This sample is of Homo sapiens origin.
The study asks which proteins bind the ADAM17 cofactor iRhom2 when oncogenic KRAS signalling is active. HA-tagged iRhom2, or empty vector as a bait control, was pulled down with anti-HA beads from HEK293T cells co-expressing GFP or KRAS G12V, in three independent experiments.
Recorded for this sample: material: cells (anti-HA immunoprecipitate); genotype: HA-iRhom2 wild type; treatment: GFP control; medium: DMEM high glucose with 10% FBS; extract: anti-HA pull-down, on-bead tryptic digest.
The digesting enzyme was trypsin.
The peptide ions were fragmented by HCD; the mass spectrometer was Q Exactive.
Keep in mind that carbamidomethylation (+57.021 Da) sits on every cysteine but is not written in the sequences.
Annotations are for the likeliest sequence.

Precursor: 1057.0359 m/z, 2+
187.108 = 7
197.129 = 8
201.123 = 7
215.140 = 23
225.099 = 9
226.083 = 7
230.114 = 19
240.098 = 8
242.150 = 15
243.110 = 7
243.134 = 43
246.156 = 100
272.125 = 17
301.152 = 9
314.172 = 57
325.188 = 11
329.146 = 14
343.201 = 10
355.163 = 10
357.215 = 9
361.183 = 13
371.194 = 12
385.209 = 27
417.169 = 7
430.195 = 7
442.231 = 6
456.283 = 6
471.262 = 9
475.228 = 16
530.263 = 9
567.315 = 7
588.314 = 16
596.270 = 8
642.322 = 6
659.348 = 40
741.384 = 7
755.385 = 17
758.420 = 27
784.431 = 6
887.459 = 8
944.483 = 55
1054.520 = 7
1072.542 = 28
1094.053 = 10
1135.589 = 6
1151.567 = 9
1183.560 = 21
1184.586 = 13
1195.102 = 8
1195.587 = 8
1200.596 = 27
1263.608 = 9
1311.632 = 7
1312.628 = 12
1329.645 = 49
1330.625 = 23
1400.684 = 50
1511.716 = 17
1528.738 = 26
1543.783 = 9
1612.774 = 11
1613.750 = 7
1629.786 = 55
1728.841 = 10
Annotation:
y2 246.156
y3 361.183
y4 475.228
y5 588.314
y6 659.348
y7 758.420
y8 887.459
y9 944.483
y10 1072.542
y11 1200.596
y12 1329.645
y13 1400.684
y14 1528.738
y15 1629.786
y16 1728.841
b2 243.134
b3 314.172
b4 385.209
b8 784.431
y6-NH3 642.322
y7-NH3 741.384
y10-H2O 1054.520
y11-NH3 1183.560
y12-H2O 1311.632
y12-NH3 1312.628
y14-NH3 1511.716
y15-NH3 1612.774
b6-H2O 567.315
b11-H2O 1151.567
a2 215.140
a4 357.215
int VT 201.123
int TQ 230.114
int AAV 242.150
int EAA 272.125
int TQA 301.152
int QAE 329.146
int AAVT 343.201
int EAAV 371.194
int TQAE 430.195
Putative peptide: LEAAVTQAEQQGEVALNDAR
Match probability: 99%
Chemical formula: C87H145N27O34; Error: +5.9 ppm; Bonds covered: 17 of 19; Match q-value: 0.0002